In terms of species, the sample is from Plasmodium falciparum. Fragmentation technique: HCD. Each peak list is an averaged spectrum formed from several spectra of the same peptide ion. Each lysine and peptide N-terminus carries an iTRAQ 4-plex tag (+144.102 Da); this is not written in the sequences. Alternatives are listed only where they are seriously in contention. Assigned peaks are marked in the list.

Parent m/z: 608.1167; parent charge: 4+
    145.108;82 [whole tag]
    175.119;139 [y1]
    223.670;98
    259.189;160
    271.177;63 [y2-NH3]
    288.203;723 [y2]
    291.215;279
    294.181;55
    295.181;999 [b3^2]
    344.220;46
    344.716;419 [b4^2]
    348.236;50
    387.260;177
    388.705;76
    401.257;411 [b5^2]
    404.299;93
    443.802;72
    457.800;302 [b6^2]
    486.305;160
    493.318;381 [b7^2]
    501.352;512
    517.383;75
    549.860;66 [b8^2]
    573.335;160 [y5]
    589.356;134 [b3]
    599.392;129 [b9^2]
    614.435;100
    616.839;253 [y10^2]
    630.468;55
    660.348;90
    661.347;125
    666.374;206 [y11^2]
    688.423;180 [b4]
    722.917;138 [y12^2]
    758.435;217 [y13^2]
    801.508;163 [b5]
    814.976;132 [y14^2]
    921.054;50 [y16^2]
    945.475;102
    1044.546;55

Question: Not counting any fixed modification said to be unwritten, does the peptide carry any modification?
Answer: None to report.

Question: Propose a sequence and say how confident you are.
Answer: GKDVIIALVGNKTDLGDLR, probability 99%

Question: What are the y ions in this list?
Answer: y1, y2, y5, y10, y11, y12, y13, y14 and y16.